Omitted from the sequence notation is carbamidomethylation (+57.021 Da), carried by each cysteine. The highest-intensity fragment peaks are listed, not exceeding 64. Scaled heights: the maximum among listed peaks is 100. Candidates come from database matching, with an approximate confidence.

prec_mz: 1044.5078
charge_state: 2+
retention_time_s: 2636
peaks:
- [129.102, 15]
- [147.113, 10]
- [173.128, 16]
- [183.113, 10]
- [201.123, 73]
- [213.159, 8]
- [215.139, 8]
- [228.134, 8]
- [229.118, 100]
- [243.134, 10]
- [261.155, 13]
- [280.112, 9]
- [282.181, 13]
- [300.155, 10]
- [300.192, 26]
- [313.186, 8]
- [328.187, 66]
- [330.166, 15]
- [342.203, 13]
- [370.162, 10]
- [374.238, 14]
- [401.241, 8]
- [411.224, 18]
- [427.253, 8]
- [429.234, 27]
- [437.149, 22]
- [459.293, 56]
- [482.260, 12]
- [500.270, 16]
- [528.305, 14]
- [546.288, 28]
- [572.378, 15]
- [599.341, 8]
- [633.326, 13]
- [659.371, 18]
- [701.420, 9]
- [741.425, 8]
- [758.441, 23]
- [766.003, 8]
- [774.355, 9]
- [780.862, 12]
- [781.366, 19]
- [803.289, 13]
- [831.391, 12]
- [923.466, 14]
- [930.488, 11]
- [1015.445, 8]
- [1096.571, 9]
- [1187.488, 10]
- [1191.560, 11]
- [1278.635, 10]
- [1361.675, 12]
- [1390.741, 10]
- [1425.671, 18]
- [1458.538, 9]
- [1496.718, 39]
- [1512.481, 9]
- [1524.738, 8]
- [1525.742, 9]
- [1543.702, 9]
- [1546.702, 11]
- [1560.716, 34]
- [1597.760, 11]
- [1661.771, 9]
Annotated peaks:
* 147.11 = y(1)
* 459.29 = y(4)
* 572.38 = y(5)
* 701.42 = y(6)
* 1096.57 = y(9)
* 201.12 = b(2)
* 300.19 = b(3)
* 429.23 = b(4)
* 500.27 = b(5)
* 599.34 = b(6)
* 129.10 = y(1)-H2O
* 1425.67 = y(12)-CH4SO
* 1524.74 = y(13)-CH4SO
* 183.11 = b(2)-H2O
* 282.18 = b(3)-H2O
* 411.22 = b(4)-H2O
* 482.26 = b(5)-H2O
* 173.13 = a(2)
* 401.24 = a(4)
* 300.16 = internal-VEA
* 313.19 = internal-PSK
* 342.20 = internal-IVE
* 1525.74 = y(13)-CH4SO M+1
Call: SIVEAVMM(ox)DTM(ox)FELPSKK (tentative, 50%); SIVEAVM(ox)MDTM(ox)FELPSKK (tentative, 45%)
From protein: ATP-dependent Clp protease ATP-binding subunit ClpX (clpX, A0A0H5B2X5)

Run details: The material is from Prevotella intermedia ATCC 25611 = DSM 20706. Sample details: strain: ATCC 25611. The enzyme used for digestion was trypsin. Source instrument: Orbitrap Fusion Lumos.